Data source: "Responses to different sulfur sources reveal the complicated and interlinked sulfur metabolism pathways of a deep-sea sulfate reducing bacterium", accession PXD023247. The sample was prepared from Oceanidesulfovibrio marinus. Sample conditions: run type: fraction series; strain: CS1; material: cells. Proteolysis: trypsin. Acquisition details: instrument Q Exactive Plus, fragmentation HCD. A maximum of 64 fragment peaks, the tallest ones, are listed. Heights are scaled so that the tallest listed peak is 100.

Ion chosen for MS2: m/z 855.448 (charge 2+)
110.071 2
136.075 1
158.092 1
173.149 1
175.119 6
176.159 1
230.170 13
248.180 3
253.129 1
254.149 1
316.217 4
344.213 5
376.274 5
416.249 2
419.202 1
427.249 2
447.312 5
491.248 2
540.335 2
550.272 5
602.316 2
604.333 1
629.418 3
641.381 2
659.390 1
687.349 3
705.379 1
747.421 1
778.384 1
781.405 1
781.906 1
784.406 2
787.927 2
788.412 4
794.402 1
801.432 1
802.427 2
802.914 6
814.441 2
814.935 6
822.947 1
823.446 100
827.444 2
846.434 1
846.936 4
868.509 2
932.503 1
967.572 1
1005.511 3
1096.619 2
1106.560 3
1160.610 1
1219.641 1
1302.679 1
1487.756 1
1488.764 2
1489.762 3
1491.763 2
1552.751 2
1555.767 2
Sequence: (+229.16)-NM(+15.99)LTGGIVENNFR
Chance of being right: 0.99
Modifications: a TMT 6/10/11-plex tag on the N-terminus and oxidation on M2
Elemental formula: C70[13C]4H121N20[15N]O23S
Calculated monoisotopic mass: 1708.8769 Da
Bonds covered: 7 of 12
Source protein: Elongation factor P (efp, A0A6P1ZJR4)
Position in protein: 43-55
Neutral mass: 1708.881 Da
Assignments: 175.119: y1, 550.272: y4, 778.384: y6, 1005.511: y9, 1106.560: y10, 1219.641: y11, 344.213: b1, 491.248: b2, 604.333: b3, 705.379: b4, 932.503: b7, 1160.610: b9, 158.092: y1-NH3, 419.202: y3-NH3, 1302.679: y12-CH4SO, 427.249: b2-CH4SO, 540.335: b3-CH4SO, 641.381: b4-CH4SO, 868.509: b7-CH4SO, 967.572: b8-CH4SO, 1096.619: b9-CH4SO, 316.217: a1, 823.446: prec-CH4SO++, 846.434: prec-H2O++, 846.936: prec-NH3++, 230.170: tag ion